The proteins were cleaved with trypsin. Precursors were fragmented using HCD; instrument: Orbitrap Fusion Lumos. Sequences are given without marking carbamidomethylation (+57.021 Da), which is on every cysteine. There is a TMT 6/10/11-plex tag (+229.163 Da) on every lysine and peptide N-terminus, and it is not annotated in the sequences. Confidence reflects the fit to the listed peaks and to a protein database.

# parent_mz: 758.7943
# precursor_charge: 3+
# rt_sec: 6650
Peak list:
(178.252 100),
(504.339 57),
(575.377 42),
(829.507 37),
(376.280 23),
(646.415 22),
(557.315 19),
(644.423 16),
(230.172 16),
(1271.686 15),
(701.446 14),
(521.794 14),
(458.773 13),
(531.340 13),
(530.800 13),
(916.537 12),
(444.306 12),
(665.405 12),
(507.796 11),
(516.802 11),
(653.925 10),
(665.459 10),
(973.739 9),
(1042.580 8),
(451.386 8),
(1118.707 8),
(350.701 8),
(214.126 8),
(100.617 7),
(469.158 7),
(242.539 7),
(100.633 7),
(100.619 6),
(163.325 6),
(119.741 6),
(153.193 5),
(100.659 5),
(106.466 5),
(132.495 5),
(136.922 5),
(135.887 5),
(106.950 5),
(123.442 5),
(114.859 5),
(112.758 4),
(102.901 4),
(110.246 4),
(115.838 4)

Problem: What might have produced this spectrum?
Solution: TISIGQSGSAASLLLAAGAK
Confidence in the match: 99%
Lower-ranked matches: none

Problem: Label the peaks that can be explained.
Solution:
376.280 y1
504.339 y3
575.377 y4
646.415 y5
444.306 b2
531.340 b3
644.423 b4
701.446 b5
829.507 b6
916.537 b7
1042.580 b9-H2O
1271.686 b12-H2O
230.172 tag ion

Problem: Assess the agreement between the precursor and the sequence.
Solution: The error is +11.0 ppm relative to the theoretical m/z of 758.7860.

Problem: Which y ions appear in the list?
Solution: y1, y3, y4 and y5.

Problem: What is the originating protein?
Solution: ATP-dependent Clp protease proteolytic subunit 1 (clpP1, Q250C6), residues 91 to 110.

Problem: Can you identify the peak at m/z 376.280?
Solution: Identity of m/z 376.280: y1 - the last residue (K), charge 1+.